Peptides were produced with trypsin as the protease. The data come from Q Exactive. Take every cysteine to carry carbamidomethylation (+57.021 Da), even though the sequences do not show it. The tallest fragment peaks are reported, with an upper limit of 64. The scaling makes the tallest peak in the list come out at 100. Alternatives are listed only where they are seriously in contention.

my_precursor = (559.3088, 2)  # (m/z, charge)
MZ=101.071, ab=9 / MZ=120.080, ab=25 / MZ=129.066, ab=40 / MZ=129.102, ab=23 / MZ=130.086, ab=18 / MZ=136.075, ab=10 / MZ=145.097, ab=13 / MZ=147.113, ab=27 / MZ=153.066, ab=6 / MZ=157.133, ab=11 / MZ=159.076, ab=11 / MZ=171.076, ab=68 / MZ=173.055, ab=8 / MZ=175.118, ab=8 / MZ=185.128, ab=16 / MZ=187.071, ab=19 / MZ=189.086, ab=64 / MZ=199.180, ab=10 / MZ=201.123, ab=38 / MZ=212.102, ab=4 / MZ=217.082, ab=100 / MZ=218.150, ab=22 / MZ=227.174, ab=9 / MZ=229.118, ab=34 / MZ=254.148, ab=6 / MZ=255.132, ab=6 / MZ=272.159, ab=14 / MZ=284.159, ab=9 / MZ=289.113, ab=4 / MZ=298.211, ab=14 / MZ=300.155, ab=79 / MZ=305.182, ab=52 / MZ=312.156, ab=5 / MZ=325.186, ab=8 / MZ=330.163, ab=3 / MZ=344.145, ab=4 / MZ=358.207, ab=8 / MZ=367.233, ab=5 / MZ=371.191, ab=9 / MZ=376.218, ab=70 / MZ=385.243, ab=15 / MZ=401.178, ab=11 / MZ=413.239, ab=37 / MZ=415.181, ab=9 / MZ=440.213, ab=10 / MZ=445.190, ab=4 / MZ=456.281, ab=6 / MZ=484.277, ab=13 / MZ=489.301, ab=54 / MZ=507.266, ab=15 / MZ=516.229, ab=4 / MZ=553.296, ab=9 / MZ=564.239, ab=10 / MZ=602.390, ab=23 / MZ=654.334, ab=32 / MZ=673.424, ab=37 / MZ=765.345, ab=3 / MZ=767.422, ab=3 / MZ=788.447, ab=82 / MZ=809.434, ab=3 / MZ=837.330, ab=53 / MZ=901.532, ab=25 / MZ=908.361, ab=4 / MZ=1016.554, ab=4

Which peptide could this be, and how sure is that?
TDIDALIASAK [high, 99%]

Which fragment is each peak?
147.113: y1
218.150: y2
305.182: y3
376.218: y4
489.301: y5
602.390: y6
673.424: y7
788.447: y8
901.532: y9
1016.554: y10
217.082: b2
330.163: b3
445.190: b4
516.229: b5
129.102: y1-H2O
130.086: y1-NH3
201.123: y2-NH3
358.207: y4-H2O
312.156: b3-H2O
189.086: a2
157.133: int AL-CO
159.076: int AS
185.128: int AL
187.071: int DA
199.180: int LI-CO
227.174: int LI
229.118: int DI
254.148: int IAS-H2O
272.159: int IAS
298.211: int ALI
300.155: int IDA
344.145: int DID
385.243: int LIAS
413.239: int IDAL
415.181: int DIDA
Another precursor seems to contribute: REDYASDAIFANFR (3+), giving y1 175.118, b3 401.178, y4 507.266, b4 564.239, y5 654.334, y6 767.422, b7 837.330